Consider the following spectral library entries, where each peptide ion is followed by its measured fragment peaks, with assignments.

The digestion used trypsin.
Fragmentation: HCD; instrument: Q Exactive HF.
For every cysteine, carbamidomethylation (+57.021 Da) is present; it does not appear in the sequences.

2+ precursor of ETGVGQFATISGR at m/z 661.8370
```text
120.081 [12] immonium F
122.812 [6]
126.054 [5]
129.102 [27]
130.086 [8]
140.070 [6]
143.081 [9]
147.112 [11]
159.091 [8]
171.076 [10]
175.119 [8] y1
185.091 [7]
186.087 [9] int(GQ)
189.086 [8]
195.076 [11]
196.814 [6]
201.124 [12] int(IS)
213.088 [8] b2-H2O
219.113 [6] int(FA)
224.102 [8]
232.112 [10]
232.139 [6] y2
232.803 [6]
252.097 [8]
258.146 [8] int(TGV)
270.109 [13] b3-H2O
288.120 [14] b3
313.155 [7]
319.173 [24] y3
331.143 [6]
341.183 [27]
369.177 [11] b4-H2O
426.199 [10] b5-H2O
432.261 [9] y4
495.540 [7]
505.912 [6]
533.306 [24] y5
576.318 [10]
588.788 [9]
604.342 [45] y6
623.294 [7]
689.403 [7]
733.398 [7] y7-H2O
751.410 [57] y7
760.443 [10]
862.442 [8] y8-NH3
879.471 [18] y8
919.463 [17] y9-NH3
936.488 [100] y9
1016.237 [7]
1092.583 [26] y11
```
Chance of being right: 99%